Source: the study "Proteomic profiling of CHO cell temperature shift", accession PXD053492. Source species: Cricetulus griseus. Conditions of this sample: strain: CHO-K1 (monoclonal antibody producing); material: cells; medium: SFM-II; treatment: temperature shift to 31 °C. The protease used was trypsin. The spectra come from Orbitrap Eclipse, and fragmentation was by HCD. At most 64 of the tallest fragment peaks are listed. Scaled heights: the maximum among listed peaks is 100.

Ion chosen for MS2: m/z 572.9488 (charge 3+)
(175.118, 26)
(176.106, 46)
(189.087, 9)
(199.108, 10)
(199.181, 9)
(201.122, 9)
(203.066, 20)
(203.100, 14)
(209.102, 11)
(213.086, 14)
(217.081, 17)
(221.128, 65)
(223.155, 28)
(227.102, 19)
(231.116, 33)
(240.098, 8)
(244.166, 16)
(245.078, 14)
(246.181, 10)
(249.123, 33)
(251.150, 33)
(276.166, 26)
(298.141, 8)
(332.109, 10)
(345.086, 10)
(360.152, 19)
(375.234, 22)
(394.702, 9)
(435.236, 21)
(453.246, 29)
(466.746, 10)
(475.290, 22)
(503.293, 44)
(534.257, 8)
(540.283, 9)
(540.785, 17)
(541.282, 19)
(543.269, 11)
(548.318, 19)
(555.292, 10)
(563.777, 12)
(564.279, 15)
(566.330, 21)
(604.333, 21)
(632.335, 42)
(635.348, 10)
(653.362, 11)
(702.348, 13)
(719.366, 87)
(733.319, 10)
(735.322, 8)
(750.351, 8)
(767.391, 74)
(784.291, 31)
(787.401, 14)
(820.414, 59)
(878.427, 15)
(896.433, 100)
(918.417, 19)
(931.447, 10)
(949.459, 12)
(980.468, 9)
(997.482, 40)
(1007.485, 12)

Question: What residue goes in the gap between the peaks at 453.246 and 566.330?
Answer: The spacing comes out at 113.084. That corresponds to leucine or isoleucine (L/I), residue mass 113.084.

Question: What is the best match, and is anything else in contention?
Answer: HITTISDETSEQVTR, very strong

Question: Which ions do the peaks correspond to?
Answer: [(175.118, "y1"), (276.166, "y2"), (375.234, "y3"), (503.293, "y4"), (632.335, "y5"), (719.366, "y6"), (820.414, "y7"), (949.459, "y8"), (251.150, "b2"), (453.246, "b4"), (566.330, "b5"), (653.362, "b6"), (702.348, "y6-NH3"), (931.447, "y8-H2O"), (435.236, "b4-H2O"), (548.318, "b5-H2O"), (635.348, "b6-H2O"), (980.468, "b9-H2O"), (534.257, "b10-H2O^2"), (223.155, "a2"), (332.109, "int(SDE)")]

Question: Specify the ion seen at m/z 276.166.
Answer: Ion: y2. m/z: 276.166. Corresponds to the last 2 residues (TR), charge 1+.

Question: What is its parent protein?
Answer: GA-binding protein alpha chain (I79_011929, G3HMG5), residues 348 to 362 (shared; other genes: 2).